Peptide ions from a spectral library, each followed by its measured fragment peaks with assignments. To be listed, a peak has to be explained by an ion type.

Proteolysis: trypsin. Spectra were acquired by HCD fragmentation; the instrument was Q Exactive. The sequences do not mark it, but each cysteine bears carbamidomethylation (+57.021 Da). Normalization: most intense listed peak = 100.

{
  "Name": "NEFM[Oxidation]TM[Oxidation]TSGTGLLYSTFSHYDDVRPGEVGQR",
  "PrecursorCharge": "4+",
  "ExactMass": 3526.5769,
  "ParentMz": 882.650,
  "mz_values": [120.0807,136.0756,175.1191,216.0970,226.0816,244.0917,249.0900,295.1102,391.1606,459.2637,499.2799,538.1965,556.7885,627.3314,650.6335,695.8356,704.9900,742.3850,742.6866,764.3636,764.8629,799.3763,807.8834,931.9427,966.9412,975.4589,997.5638,1047.9796,1048.4647,1056.9891,1112.5721,1113.5322,1198.5858,1249.0907,1277.6178,1321.1260,1371.6398],
  "intensity_values": [22,18,13,18,8,30,17,12,35,7,100,10,7,8,7,9,9,13,8,13,14,7,24,27,7,64,25,7,7,67,8,43,17,7,10,9,9],
  "annotation": ["F immonium","Y immonium","y1","a2","b2-H2O","b2","int. M[Oxidation]T","int. FM[Oxidation]","b3","y4","y9 2+","b4","y10 2+","y6-H2O","y17 3+","y12 2+","y18 3+","y7","y19 3+","y13 2+","y13 2+ isotope","y14-NH3 2+","y14 2+","y16 2+","y17-NH3 2+","y17 2+","y9","y18-H2O 2+","y18-NH3 2+","y18 2+","y10","y19 2+","y21 2+","y22 2+","y23 2+","y24 2+","y25 2+"]
}
Confidence: 0.99

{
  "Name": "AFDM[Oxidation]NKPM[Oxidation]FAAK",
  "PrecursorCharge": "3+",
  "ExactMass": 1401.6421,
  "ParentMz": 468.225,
  "mz_values": [120.0808,129.1022,130.0863,147.1125,191.1176,218.1494,219.1121,289.1865,436.2549,463.1998,503.2583,535.2599,560.7759,592.7761,616.3452,680.3404,858.4801],
  "intensity_values": [100,24,12,15,48,8,7,3,4,3,5,3,12,4,17,16,3],
  "annotation": ["F immonium","y1-H2O","y1-NH3","y1","a2","y2","b2","y3","y4","int. PM[Oxidation]FA","y9-CH4SO 2+","y9 2+","y10-CH4SO 2+","y10 2+","y6-CH4SO","y6","y8-CH4SO"]
}
Confidence: 0.90

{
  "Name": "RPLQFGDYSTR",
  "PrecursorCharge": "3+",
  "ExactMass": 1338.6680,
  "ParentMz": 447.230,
  "mz_values": [120.0807,136.0754,175.1185,254.1605,363.1982,367.2440,467.3073,495.3031,526.2591,641.2863,698.3085,845.3776],
  "intensity_values": [94,100,34,24,32,35,14,46,44,14,32,14],
  "annotation": ["F immonium","Y immonium","y1","b2","y3","b3","a4","b4","y4","y5","y6","y7"]
}
Confidence: 0.99

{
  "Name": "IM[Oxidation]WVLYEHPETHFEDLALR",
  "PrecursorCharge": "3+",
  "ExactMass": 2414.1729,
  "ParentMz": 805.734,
  "mz_values": [110.0712,120.0807,136.0755,159.0914,175.1184,197.1280,235.1187,249.0983,258.1596,261.1264,267.1082,286.1547,288.2029,306.1249,334.1194,359.2384,399.2377,430.1720,433.1884,447.2051,472.3246,518.2779,543.2520,546.2736,664.3331,716.3985,723.8591,724.3506,732.8659,797.3824,863.4566,878.9124,935.4555,984.9916,1000.5099,1069.5287,1078.0305,1101.5632,1327.6622,1464.7141],
  "intensity_values": [40,23,17,20,30,15,8,7,16,62,15,22,8,8,12,8,10,10,10,25,41,7,14,11,35,11,19,16,27,8,21,22,54,22,13,7,44,17,100,18],
  "annotation": ["H immonium","F immonium","Y immonium","W immonium","y1","b2-CH4SO","int. HP","int. EH-H2O","int. WV-CO","b2","int. EH","int. WV","y2","int. M[Oxidation]W-CO","int. M[Oxidation]W","y3","int. WVL","int. YEH","int. M[Oxidation]WV","b3","y4","a4","int. LYEH","b4","y11 2+","y6","y12-H2O 2+","y12-NH3 2+","y12 2+","y13 2+","y7","y14 2+","y15 2+","y16 2+","y8","y17-NH3 2+","y17 2+","y9","y11","y12"]
}
Confidence: 0.99

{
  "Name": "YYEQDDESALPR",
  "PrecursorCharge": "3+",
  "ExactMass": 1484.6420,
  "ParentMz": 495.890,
  "mz_values": [136.0756,175.1186,255.1441,272.1706,299.1392,327.1339,385.2562,456.2896,543.3259,672.3629],
  "intensity_values": [100,35,18,40,25,10,21,23,34,6],
  "annotation": ["Y immonium","y1","y2-NH3","y2","a2","b2","y3","y4","y5","y6"]
}
Confidence: 0.99